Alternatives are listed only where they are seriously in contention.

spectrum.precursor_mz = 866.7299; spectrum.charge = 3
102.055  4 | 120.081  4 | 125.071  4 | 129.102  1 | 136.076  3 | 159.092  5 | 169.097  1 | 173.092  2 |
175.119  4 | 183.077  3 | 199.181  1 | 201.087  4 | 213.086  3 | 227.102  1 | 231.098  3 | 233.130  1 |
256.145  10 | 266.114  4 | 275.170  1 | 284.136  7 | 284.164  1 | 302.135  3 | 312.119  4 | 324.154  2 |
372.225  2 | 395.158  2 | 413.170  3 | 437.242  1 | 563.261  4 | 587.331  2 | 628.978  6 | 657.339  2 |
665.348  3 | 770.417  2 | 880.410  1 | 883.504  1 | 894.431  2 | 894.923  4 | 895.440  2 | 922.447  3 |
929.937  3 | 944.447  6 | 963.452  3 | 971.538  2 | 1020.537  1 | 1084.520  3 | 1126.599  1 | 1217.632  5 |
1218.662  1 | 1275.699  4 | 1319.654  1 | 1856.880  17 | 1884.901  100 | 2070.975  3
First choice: no peptide assigned
Observed mass: 2597.168 Da

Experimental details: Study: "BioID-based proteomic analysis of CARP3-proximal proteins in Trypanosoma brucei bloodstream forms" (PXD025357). The origin of the sample is Trypanosoma brucei. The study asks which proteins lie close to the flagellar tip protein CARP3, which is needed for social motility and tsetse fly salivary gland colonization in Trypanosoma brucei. Sample details: material: cells; time: bloodstream form. Digestion enzyme: trypsin. Spectra from Q Exactive. Where isotope peaks gave a fragment's charge, it was converted to its singly charged m/z.